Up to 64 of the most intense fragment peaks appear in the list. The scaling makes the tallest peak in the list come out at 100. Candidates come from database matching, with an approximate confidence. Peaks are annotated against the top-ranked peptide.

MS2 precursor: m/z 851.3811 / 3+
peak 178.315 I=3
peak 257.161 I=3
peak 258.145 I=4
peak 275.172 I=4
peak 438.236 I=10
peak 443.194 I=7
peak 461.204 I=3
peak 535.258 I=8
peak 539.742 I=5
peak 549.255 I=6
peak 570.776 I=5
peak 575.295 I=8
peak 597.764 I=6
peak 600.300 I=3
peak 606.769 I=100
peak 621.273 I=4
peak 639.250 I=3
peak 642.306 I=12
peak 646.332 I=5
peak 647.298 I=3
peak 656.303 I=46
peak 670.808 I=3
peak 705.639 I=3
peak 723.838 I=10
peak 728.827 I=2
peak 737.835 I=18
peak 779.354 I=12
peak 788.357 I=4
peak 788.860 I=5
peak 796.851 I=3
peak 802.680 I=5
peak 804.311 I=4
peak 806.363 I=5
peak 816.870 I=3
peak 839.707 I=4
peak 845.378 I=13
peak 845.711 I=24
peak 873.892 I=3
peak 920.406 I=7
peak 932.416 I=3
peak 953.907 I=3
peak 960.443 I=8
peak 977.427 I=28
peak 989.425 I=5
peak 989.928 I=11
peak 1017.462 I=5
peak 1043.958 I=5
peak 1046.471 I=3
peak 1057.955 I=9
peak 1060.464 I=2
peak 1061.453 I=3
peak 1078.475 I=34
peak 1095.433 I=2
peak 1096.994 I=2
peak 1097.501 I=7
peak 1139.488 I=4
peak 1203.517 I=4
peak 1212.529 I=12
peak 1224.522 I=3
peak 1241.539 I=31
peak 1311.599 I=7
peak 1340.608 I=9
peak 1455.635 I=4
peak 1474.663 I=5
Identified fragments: {"257.161": "y2-H2O", "258.145": "y2-NH3", "275.172": "y2", "438.236": "y3", "443.194": "b4-H2O", "461.204": "b4", "539.742": "y9^2", "549.255": "b9^2", "575.295": "y4", "597.764": "b10-H2O^2", "606.769": "b10^2", "621.273": "y10^2", "646.332": "y5", "647.298": "b11-H2O^2", "656.303": "b11^2", "670.808": "y11^2", "728.827": "b12-H2O^2", "737.835": "b12^2", "779.354": "b13-H2O^2", "788.357": "b13^2", "788.860": "b13^2 13C", "796.851": "y13^2", "806.363": "y6", "816.870": "b14^2", "845.378": "precursor-H2O^3", "845.711": "precursor-NH3^3", "873.892": "b15^2", "920.406": "y7", "932.416": "y15^2", "953.907": "b16^2", "960.443": "b8", "977.427": "y8", "989.425": "b17^2", "989.928": "y16^2", "1046.471": "y17^2", "1057.955": "b18^2", "1060.464": "y9-H2O", "1061.453": "y9-NH3", "1078.475": "y9", "1096.994": "y18^2", "1097.501": "b9", "1139.488": "b19^2", "1203.517": "b20^2", "1212.529": "b10", "1224.522": "y10-NH3", "1241.539": "y10", "1311.599": "b11", "1340.608": "y11", "1455.635": "y12", "1474.663": "b12"}
Plausible peptides:
- (-17.03)-QFTTLDRDHDVYTGNC(+57.02)AHYQK | 0.99
PTMs: cyclisation to pyroglutamate on the N-terminus and carbamidomethylation on C16; Precursor mass error: +1.1 ppm; Matched intensity: 87%; Bonds covered: 17 of 20; Neutral mass: 2551.121 Da

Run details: Species sampled: Homo sapiens. Sample details: method: Orbitrap Fusion Lumos, trypsin digest, EThcD. Digestion: trypsin. The method of fragmentation was HCD.